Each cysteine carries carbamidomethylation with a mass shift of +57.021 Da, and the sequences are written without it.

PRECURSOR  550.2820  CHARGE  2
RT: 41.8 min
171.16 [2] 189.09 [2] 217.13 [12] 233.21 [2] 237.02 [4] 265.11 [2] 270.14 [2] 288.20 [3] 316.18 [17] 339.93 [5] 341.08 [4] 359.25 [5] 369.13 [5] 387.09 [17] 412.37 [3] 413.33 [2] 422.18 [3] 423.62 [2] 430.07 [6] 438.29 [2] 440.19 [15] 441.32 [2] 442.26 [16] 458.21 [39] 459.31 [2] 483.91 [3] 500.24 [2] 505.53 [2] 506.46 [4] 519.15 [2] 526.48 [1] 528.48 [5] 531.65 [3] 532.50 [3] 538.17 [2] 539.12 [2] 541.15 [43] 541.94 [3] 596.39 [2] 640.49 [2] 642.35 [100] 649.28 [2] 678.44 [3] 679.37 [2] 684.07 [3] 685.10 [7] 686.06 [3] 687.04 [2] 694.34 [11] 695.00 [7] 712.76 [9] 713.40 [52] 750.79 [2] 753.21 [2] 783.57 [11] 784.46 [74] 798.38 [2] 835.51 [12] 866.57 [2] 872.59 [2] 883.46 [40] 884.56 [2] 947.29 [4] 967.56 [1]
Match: TDVAAPFGGMK[Label:13C(6)]
Match confidence: 99%
Other possibilities: none close
Molecular formula: C42[13C]6H76N12O15S
Calculated monoisotopic mass: 1098.5475 Da
Mass error: +1.8 ppm
Backbone bonds with an ion: 5 of 10
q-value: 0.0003
From protein: Mitochondrial 10-formyltetrahydrofolate dehydrogenase (Aldh1l2, Q8K009)
Species: Mus musculus
Measured neutral mass: 1098.549 Da
Assigned peaks:
171.16 [2] [n/a] 189.09 [2] [a2] 217.13 [12] [b2] 233.21 [2] [n/a] 237.02 [4] [n/a] 265.11 [2] [n/a] 270.14 [2] [n/a] 288.20 [3] [a3] 316.18 [17] [b3] 339.93 [5] [n/a] 341.08 [4] [n/a] 359.25 [5] [a4] 369.13 [5] [b4-H2O] 387.09 [17] [b4] 412.37 [3] [n/a] 413.33 [2] [n/a] 422.18 [3] [n/a] 423.62 [2] [n/a] 430.07 [6] [n/a] 438.29 [2] [n/a] 440.19 [15] [b5-H2O] 441.32 [2] [b5-H2O isotope] 442.26 [16] [y9++] 458.21 [39] [b5] 459.31 [2] [b5 isotope] 483.91 [3] [n/a] 500.24 [2] [n/a] 505.53 [2] [n/a] 506.46 [4] [n/a] 519.15 [2] [n/a] 526.48 [1] [n/a] 528.48 [5] [n/a] 531.65 [3] [n/a] 532.50 [3] [n/a] 538.17 [2] [n/a] 539.12 [2] [n/a] 541.15 [43] [prec-H2O++] 541.94 [3] [n/a] 596.39 [2] [n/a] 640.49 [2] [n/a] 642.35 [100] [y6] 649.28 [2] [n/a] 678.44 [3] [n/a] 679.37 [2] [n/a] 684.07 [3] [n/a] 685.10 [7] [n/a] 686.06 [3] [n/a] 687.04 [2] [n/a] 694.34 [11] [n/a] 695.00 [7] [n/a] 712.76 [9] [n/a] 713.40 [52] [y7] 750.79 [2] [n/a] 753.21 [2] [n/a] 783.57 [11] [n/a] 784.46 [74] [y8] 798.38 [2] [b9-H2O] 835.51 [12] [n/a] 866.57 [2] [n/a] 872.59 [2] [n/a] 883.46 [40] [y9] 884.56 [2] [y9 isotope] 947.29 [4] [b10] 967.56 [1] [n/a]

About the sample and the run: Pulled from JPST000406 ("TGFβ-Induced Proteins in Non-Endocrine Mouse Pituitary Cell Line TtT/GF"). The sample analysed here came from Mus musculus. Recorded for this sample: strain: TtT/GF; material: cultured cells; silac mix: vehicle (light) and TGFβ (heavy); fraction: fraction 8. The digesting enzyme was trypsin. Instrument: LTQ Orbitrap. Fragment tolerance: 0.5 m/z.